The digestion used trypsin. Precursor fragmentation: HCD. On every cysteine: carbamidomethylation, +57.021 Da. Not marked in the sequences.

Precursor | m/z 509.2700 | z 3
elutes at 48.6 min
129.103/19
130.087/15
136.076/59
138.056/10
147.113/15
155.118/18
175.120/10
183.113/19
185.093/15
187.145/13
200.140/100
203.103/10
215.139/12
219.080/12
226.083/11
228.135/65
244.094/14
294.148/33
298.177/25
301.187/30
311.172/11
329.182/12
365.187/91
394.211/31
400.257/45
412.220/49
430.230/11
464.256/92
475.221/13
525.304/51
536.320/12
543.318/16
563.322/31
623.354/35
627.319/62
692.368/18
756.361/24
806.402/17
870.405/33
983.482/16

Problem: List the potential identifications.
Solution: NLTTILNEYVAM(+15.99)K (99%)

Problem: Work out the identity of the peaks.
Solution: {"200.140": "a2", "464.256": "y4", "365.187": "y3", "228.135": "b2", "627.319": "y5", "136.076": "imm(Y)", "525.304": "b5-18", "412.220": "b4-18", "400.257": "y4-64", "870.405": "y7", "294.148": "y2", "563.322": "y5-64", "301.187": "a3", "756.361": "y6", "129.103": "y1-18", "692.368": "y6-64", "806.402": "y7-64", "983.482": "y8", "543.318": "b5", "185.093": "internal TT-18", "130.087": "y1-17", "147.113": "y1", "244.094": "internal NE", "187.145": "internal LT-28", "219.080": "internal AM(+15.99)", "215.139": "internal LT", "329.182": "b3", "226.083": "internal NE-18", "311.172": "b3-18", "430.230": "b4", "203.103": "internal TT"}

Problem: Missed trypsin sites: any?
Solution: There are none.

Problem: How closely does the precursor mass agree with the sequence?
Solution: Calculated m/z 509.2692 implies an error of +1.6 ppm.